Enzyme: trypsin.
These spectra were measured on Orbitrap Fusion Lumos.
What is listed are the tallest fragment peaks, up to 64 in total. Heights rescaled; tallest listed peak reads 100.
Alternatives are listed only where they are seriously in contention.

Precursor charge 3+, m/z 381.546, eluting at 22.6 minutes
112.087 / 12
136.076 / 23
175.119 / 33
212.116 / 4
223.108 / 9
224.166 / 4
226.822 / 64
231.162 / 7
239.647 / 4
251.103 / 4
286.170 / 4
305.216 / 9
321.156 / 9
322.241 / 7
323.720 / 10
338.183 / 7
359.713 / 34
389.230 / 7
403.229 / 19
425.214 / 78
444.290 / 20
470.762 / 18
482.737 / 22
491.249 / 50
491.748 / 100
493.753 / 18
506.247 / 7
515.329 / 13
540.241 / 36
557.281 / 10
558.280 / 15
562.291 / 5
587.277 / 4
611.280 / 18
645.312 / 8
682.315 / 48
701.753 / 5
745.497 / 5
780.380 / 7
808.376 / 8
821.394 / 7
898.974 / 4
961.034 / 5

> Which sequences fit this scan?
{"[TMTpro]-RAADSYR": "99%"}

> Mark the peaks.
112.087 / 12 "imm. R-NH3"
136.076 / 23 "imm. Y"
175.119 / 33 "y1"
212.116 / 4 "?"
223.108 / 9 "internal SY-CO"
224.166 / 4 "?"
226.822 / 64 "?"
231.162 / 7 "b1 2+"
239.647 / 4 "?"
251.103 / 4 "internal SY"
286.170 / 4 "?"
305.216 / 9 "whole tag"
321.156 / 9 "y2-NH3"
322.241 / 7 "?"
323.720 / 10 "?"
338.183 / 7 "y2"
359.713 / 34 "b4 2+"
389.230 / 7 "?"
403.229 / 19 "b5 2+"
425.214 / 78 "y3"
444.290 / 20 "?"
470.762 / 18 "?"
482.737 / 22 "?"
491.249 / 50 "?"
491.748 / 100 "?"
493.753 / 18 "?"
506.247 / 7 "?"
515.329 / 13 "b2-NH3"
540.241 / 36 "y4"
557.281 / 10 "?"
558.280 / 15 "?"
562.291 / 5 "?"
587.277 / 4 "?"
611.280 / 18 "y5"
645.312 / 8 "?"
682.315 / 48 "y6"
701.753 / 5 "?"
745.497 / 5 "?"
780.380 / 7 "?"
808.376 / 8 "?"
821.394 / 7 "?"
898.974 / 4 "?"
961.034 / 5 "?"

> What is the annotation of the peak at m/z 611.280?
Identity of m/z 611.280: y5 - the last 5 residues (ADSYR), charge 1+.

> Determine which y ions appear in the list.
y1, y2, y3, y4, y5 and y6.